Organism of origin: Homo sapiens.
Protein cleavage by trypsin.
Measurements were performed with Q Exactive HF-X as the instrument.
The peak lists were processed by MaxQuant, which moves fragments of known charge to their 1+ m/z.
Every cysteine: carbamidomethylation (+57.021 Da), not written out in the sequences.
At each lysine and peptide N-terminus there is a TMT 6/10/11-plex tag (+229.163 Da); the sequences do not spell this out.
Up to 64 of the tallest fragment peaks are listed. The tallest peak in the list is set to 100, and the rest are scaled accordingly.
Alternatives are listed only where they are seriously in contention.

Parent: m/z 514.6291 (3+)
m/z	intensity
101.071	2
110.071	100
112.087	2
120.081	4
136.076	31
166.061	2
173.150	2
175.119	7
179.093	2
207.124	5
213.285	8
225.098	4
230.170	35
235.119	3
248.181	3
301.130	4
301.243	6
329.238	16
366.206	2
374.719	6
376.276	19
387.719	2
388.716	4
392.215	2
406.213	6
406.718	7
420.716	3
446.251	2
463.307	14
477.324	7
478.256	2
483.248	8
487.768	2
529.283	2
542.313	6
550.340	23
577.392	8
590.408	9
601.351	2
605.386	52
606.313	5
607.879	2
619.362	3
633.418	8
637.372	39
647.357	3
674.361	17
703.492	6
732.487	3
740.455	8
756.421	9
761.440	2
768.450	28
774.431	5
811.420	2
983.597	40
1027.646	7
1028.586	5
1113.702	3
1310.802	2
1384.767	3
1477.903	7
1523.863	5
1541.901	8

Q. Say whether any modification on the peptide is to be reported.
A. No reportable modification.

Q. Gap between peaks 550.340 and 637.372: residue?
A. Taking the difference yields 87.032, in agreement with serine (S), residue mass 87.032.

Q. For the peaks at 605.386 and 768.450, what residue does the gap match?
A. The residue mass of tyrosine (Y) is 163.063, which matches the gap of 163.064.

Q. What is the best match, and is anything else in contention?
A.
#1 VYIYHSSSK (prob. 99%)

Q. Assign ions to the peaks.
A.
  376.276 y1
  463.307 y2
  550.340 y3
  637.372 y4
  774.431 y5
  387.719 y5 2+
  329.238 b1
  605.386 b3
  768.450 b4
  619.362 y4-H2O
  756.421 y5-H2O
  487.768 b6-H2O 2+
  301.243 a1
  577.392 a3
  740.455 a4
  225.098 int(HS)
  301.130 int(YH)
  110.071 Imm-H
  136.076 Imm-Y
  230.170 cleaved tag

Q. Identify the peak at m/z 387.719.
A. At m/z 387.719 the ion is y5 2+, which denotes the last 5 residues (HSSSK), charge 2+.

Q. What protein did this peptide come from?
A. Integrin alpha-3 (ITGA3, P26006), residues 399 to 407.

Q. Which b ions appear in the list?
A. b1, b3 and b4.

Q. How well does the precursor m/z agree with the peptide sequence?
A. 0.0 ppm, based on a calculated m/z of 514.6291.